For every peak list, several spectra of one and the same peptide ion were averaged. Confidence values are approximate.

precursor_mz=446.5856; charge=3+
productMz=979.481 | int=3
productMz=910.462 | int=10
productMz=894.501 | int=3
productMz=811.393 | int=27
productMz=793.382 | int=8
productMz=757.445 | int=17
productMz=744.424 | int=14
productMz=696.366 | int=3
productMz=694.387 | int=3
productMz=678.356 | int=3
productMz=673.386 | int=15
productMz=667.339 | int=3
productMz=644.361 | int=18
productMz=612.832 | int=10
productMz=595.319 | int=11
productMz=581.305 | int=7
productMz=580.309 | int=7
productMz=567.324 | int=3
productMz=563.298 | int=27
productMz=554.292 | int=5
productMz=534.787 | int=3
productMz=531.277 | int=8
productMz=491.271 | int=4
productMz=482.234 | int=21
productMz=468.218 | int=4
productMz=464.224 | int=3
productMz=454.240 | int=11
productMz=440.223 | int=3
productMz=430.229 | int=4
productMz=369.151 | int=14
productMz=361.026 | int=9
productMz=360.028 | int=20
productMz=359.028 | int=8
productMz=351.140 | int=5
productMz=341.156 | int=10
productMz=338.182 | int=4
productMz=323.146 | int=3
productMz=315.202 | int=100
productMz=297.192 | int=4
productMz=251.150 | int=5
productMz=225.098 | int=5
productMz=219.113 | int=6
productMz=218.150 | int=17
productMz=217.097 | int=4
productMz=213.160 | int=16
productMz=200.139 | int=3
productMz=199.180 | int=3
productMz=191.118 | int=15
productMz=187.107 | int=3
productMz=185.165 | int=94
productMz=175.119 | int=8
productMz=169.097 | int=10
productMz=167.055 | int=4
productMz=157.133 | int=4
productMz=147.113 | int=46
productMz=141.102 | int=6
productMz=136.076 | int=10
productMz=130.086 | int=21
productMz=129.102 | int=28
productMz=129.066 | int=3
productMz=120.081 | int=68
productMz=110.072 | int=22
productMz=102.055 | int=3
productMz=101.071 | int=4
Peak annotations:
ion	m/z
y1 +K	147.113
y2 +A	218.150
y3 +P	315.202
y4 +D	430.229
y5 +T	531.277
y6 +L	644.361
y7 +L	757.445
y8 +H	894.501
y9^2 +S	491.271
y10^2 +S	534.787
y11^2 +G	563.298
y12^2 +V	612.832
b2 +LV	213.160
b6	581.305
b7 +L	694.387
y1-H2O	129.102
y1-NH3	130.086
y2-H2O	200.139
y3-H2O	297.192
y11-H2O^2	554.292
a2	185.165
PA-CO internal	141.102
PA internal	169.097
SH internal	225.098
HL internal	251.150
SHL internal	338.182
GSSH internal	369.151
imm. H	110.072
Rank 1: LVGSSHLLTDPAK
Chance of being right: 99%
Mods: none | Formula: C59H100N16O19 | Cleavages seen: 12 of 12 | Taxon: Escherichia coli | Order not shown by the fragments: none

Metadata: organism=Escherichia coli. The data were collected using HCD fragmentation.